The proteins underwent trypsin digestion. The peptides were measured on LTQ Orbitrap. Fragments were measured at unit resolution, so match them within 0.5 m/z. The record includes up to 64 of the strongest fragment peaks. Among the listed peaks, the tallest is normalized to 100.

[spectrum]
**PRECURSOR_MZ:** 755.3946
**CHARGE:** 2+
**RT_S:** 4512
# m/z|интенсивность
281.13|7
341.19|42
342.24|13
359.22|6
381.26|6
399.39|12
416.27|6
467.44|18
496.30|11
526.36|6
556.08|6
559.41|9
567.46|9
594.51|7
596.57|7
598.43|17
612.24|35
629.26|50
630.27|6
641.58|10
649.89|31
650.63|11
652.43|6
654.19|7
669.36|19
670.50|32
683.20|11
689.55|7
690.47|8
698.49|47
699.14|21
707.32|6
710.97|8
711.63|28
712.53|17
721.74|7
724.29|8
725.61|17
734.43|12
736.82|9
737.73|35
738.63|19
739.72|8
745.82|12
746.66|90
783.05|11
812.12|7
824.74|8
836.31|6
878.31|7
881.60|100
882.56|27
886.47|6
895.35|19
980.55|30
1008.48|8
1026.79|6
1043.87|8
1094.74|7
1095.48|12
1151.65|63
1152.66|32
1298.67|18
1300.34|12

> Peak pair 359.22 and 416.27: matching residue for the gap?
The gap equals 57.05 and corresponds to glycine (G), which has a residue mass of 57.02.

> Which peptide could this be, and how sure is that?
{"NPFGNVGLLMGEAGK(+6.02)": "confident, 99%"}

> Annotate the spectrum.
281.13 (y3 +AGK(+6.02)), 467.44 (y5 +GE), 598.43 (y6 +M), 711.63 (y7 +L), 881.60 (y9 +GL), 980.55 (y10 +V), 1094.74 (y11 +N), 1151.65 (y12 +G), 1298.67 (y13 +F), 649.89 (y13++), 698.49 (y14++ +P), 359.22 (b3 +NPF), 416.27 (b4 +G), 629.26 (b6 +NV), 567.46 (y12-H2O++), 689.55 (y14-H2O++), 341.19 (b3-H2O), 399.39 (b4-NH3), 612.24 (b6-NH3), 669.36 (b7-NH3), 895.35 (b9-NH3), 746.66 (parent-H2O++), 630.27 (b6 isotope), 712.53 (y7 isotope), 882.56 (y9 isotope), 1152.66 (y12 isotope)

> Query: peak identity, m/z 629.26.
The ion at m/z 629.26 is b6, corresponding to the first 6 residues (NPFGNV), charge 1+.